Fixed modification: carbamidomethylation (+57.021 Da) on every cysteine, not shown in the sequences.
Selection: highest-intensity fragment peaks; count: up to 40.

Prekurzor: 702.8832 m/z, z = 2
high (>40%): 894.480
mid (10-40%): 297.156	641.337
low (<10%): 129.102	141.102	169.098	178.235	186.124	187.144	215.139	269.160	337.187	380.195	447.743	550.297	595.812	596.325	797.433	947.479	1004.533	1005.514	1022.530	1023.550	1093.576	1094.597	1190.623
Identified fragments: y6 = 641.34 | y8 +GV = 797.43 | y9 +P = 894.48 | y9^2 = 447.74 | y10 +Q = 1022.53 | y11 +A = 1093.58 | y12 +P = 1190.62 | y12^2 = 595.81 | b2 +TL = 215.14 | y10-H2O = 1004.53 | y10-NH3 = 1005.51 | a2 = 187.14 | internal-PA-CO = 141.10 | internal-PA = 169.10 | internal-PAQ = 297.16 | internal-PAQPGV = 550.30
Proposed peptide: TLPAQPGVPGSQPR
Estimated probability: 90%
Mods: none
Theoretical neutral mass: 1403.7521 Da
Precursor mass error: -0.2 ppm
Intensity explained: 92%
Bonds covered: 6 of 13
Cleavage: one end was not made by the enzyme
Residues the ladder does not order: T1-L2, G7-V8, P9-R14

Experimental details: The study's record names Spodoptera frugiperda and Trichoplusia ni. Experimental condition: strain: High Five; material: cells; extract: tryptic peptides, high pH reversed-phase prefractionated; method: MaxQuant Andromeda peak list, HCD FTMS. The protease used was trypsin. Where isotope peaks gave a fragment's charge, it was converted to its singly charged m/z.